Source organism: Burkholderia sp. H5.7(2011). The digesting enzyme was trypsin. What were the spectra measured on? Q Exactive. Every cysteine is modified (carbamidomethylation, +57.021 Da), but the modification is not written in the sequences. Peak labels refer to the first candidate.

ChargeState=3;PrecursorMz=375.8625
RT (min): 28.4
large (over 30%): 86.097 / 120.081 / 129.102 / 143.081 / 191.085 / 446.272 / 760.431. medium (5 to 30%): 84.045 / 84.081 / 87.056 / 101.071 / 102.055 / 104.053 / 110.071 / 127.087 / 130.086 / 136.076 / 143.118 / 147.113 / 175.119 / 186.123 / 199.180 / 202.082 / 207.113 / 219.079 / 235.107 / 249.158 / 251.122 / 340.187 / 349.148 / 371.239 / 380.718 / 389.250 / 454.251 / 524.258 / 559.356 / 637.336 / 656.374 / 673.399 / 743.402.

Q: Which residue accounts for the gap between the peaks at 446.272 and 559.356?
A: It works out to 113.084, which fits leucine or isoleucine (L/I) (residue mass 113.084).

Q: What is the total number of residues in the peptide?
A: Number of residues: 11.

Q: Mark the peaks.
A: 147.11 is y1+, 389.25 is y4+, 446.27 is y5+, 559.36 is y6+, 673.40 is y7+, 760.43 is y8+, 380.72 is y8++, 454.25 is y9++, 219.08 is b2+, 129.10 is y1-H2O+, 130.09 is y1-NH3+, 371.24 is y4-H2O+, 656.37 is y7-NH3+, 743.40 is y8-NH3+, 191.09 is a2+, 186.12 is internal GK, 202.08 is internal SN, 207.11 is internal FS-CO, 235.11 is internal FS, 349.15 is internal FSN, 84.08 is imm K-NH3, 86.10 is imm L/I, 87.06 is imm N, 104.05 is imm M, 120.08 is imm F

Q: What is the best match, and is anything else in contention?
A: SMFSNLGGGKK
Probability correct: 0.99
Alternative assignments: none

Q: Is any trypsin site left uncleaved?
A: Count: 1. Location: after K10.

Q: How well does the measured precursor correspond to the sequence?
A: The theoretical value, m/z 375.8622, yields a relative error of +0.7 ppm.

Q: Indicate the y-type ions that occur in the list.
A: y1, y4, y5, y6, y7, y8 and y9.